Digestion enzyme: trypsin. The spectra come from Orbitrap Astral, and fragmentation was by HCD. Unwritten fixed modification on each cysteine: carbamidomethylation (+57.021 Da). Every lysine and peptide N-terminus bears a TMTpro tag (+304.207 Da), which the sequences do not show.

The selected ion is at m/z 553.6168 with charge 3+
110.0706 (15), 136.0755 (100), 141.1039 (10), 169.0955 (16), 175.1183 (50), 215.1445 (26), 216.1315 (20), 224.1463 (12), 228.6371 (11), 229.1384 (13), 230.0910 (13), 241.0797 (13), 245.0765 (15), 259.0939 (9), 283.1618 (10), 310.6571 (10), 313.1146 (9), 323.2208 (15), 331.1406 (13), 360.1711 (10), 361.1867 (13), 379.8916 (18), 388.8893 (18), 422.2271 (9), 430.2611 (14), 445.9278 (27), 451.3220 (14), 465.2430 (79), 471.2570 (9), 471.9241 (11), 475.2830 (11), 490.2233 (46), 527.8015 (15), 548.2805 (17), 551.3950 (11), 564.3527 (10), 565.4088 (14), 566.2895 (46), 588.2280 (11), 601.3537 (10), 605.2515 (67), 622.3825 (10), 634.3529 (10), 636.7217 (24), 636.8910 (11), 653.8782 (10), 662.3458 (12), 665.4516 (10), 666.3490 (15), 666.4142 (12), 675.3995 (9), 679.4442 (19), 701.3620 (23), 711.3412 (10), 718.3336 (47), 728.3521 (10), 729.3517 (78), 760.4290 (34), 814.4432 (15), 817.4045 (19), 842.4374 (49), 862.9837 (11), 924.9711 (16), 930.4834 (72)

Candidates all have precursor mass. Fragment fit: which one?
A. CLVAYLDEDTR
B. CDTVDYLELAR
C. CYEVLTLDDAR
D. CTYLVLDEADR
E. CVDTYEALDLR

D (CTYLVLDEADR). How many b and y ions does each candidate match? 2 for A, 2 for B, 3 for C, 10 for D and 2 for E.

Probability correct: 99%
Identified fragments:
* 136.0755 = imm(Y)
* 465.2430 = b(1)
* 729.3517 = b(3)
* 930.4834 = y(8)
* 605.2515 = y(5)
* 175.1183 = y(1)
* 842.4374 = b(4)
* 718.3336 = y(6)
* 490.2233 = y(4)
* 566.2895 = b(2)
* 701.3620 = a(3)
* 817.4045 = y(7)
* 548.2805 = b(2)-H2O
* 245.0765 = int. DE
* 814.4432 = a(4)
* 588.2280 = y(5)-NH3
* 711.3412 = b(3)-H2O